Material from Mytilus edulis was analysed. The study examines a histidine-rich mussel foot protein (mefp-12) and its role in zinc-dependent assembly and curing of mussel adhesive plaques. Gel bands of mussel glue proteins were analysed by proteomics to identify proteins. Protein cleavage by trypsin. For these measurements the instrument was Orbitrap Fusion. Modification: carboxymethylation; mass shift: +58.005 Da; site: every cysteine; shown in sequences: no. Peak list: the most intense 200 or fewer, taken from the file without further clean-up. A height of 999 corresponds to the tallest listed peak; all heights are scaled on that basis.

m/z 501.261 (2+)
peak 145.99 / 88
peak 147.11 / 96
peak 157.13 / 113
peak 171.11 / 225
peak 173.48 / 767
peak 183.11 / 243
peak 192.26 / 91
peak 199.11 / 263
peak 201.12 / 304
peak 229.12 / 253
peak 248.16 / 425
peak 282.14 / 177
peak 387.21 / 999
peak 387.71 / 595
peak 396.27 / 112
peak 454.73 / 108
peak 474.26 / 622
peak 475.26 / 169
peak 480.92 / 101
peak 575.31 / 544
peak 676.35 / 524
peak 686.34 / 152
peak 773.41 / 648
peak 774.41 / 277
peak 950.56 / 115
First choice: LDPTTPETK (high)
Matched intensity: 74%
Backbone bonds with an ion: 6 of 8
Protein match: Elongation factor 1-gamma (MEDL_43328, A0A8S3TL22)
Stretches of unproven order: L1-D2, P6-E7
Marked peaks:
mz,ion
387.21,y7++
773.41,y7
474.26,y4
387.71,y7++ isotope
575.31,y5
676.35,y6
248.16,y2
201.12,a2
774.41,y7 isotope
199.11,internal-PT
229.12,b2
171.11,internal-PT-CO
475.26,y4 isotope
147.11,y1